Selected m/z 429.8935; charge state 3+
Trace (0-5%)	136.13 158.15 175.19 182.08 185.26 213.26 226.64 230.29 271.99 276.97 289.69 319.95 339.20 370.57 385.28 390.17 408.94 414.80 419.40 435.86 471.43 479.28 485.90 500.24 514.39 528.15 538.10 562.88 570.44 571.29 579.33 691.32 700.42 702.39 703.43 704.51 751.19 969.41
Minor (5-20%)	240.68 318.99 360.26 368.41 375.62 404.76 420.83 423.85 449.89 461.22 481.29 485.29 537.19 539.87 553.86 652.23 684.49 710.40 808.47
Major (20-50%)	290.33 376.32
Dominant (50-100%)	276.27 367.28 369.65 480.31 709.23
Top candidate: (+229.16)-HIVGDFAHY - very high
Chemical formula: C58[13C]4H87N14[15N]O15; Precursor error: -1.9 ppm; Share of listed intensity explained: 75%; Cleavages seen: 8 of 8; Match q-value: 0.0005; Source protein: V-type proton ATPase subunit a (PAPYR_10425, A0ABQ8U8U1); Position in protein: 498-506
Explained peaks:
| m/z | ion |
|---|---|
| 709.23 | y6 |
| 480.31 | b2 |
| 367.28 | b1 |
| 369.65 | b8³⁺ |
| 290.33 | b3²⁺ |
| 376.32 | b5²⁺ |
| 710.40 | y6 iso1 |
| 404.76 | y7²⁺ |
| 808.47 | y7 |
| 240.68 | b2²⁺ |
| 449.89 | b6²⁺ |
| 318.99 | y2 or b4²⁺ |
| 485.29 | b7²⁺ |
| 553.86 | b8²⁺ |
| 423.85 | p-H2O³⁺ |
| 537.19 | y4 |
| 652.23 | y5 |
| 481.29 | b2 iso1 |
| 461.22 | y8²⁺ |
| 368.41 | b1 iso1 |
| 390.17 | y3 |
| 182.08 | y1 |
| 579.33 | b3 |
| 339.20 | a1 |
| 538.10 | y4 iso1 |

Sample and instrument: The sample is from Paratrimastix pyriformis. Sample conditions: material: cells; tmt channels: differential centrifugation subcellular fractions (LOPIT). The protease here was trypsin. How were the spectra acquired? On Orbitrap Fusion, using CID. Fragments were measured at unit resolution, so match them within 0.5 m/z.